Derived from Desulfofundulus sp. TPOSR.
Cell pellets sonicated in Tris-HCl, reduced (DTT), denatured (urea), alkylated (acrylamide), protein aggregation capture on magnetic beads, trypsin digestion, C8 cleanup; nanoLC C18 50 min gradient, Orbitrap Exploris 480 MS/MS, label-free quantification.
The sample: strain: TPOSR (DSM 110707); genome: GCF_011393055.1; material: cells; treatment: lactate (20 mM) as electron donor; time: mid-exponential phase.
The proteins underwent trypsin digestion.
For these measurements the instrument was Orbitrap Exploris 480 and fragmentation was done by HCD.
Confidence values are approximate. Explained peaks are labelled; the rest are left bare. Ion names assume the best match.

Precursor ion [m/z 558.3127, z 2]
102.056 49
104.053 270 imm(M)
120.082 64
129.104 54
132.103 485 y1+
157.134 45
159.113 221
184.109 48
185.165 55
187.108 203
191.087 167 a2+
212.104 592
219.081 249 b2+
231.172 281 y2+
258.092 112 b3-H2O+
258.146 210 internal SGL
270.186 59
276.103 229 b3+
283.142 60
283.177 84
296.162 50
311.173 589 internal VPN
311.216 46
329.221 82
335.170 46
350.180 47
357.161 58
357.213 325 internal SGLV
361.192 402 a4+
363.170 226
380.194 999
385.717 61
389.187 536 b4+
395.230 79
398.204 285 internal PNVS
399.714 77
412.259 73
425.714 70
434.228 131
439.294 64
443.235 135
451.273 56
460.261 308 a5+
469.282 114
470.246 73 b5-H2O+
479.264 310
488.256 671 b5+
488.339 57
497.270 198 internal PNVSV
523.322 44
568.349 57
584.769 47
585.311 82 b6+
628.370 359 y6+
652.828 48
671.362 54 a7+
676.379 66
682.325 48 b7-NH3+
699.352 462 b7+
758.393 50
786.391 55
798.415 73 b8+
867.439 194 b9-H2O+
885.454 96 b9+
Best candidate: MSGLVPNVSVI
Match confidence: very high
Chemical formula: C49H86N12O15S | Calculated mass: 1114.6056 Da | Backbone bonds with an ion: 9 of 10 | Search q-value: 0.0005 | Source protein: Formate--tetrahydrofolate ligase (fhs, A0A1M6DXT7) | Residues: 338-348 | Specificity: one end was not made by the enzyme | Order not fixed by the main ion series: M1-S2